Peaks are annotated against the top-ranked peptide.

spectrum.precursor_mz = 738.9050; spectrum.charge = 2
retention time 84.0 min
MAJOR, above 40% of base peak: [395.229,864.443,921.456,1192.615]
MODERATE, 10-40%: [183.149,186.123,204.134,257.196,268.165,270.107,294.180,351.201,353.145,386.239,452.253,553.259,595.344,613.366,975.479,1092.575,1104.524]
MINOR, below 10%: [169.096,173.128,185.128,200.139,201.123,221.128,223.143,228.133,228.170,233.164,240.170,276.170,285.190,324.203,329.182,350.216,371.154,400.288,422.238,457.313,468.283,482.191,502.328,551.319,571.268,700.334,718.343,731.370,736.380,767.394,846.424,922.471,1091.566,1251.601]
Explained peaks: y2 +FK = 294.180, y3 +T = 395.229, y5 +TV = 595.344, y7 +GD = 767.394, y8 +P = 864.443, y10 +VQ = 1091.566, y11 +T = 1192.615, b1 +(cam)-K = 186.123, b2 +V = 285.190, b3 +T = 386.239, b5 +VQ = 613.366, y2-H2O = 276.170, y8-H2O = 846.424, y9-NH3 = 975.479, b2-NH3 = 268.165, b4-NH3 = 468.283, a2 = 257.196, internal VT-CO = 173.128, internal VQ-CO = 200.139, internal VT = 201.123, internal VQ = 228.133, internal PGD = 270.107, internal TVQ = 329.182, internal PGDT = 371.154, internal PGDTVT = 571.268
Match: (cam)-KVTVQPGDTVTFK (likely, 75%); K(cam)VTVQPGDTVTFK (unlikely, 15%)

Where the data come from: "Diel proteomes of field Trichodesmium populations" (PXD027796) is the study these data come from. Sample conditions: organism: Trichodesmium; material: colonies of mixed morphology; setting: open ocean surface, subtropical Atlantic; extract: SDS protein extract, tryptic digest. Protein digestion was performed with trypsin. Instrument for these spectra: Q Exactive HF.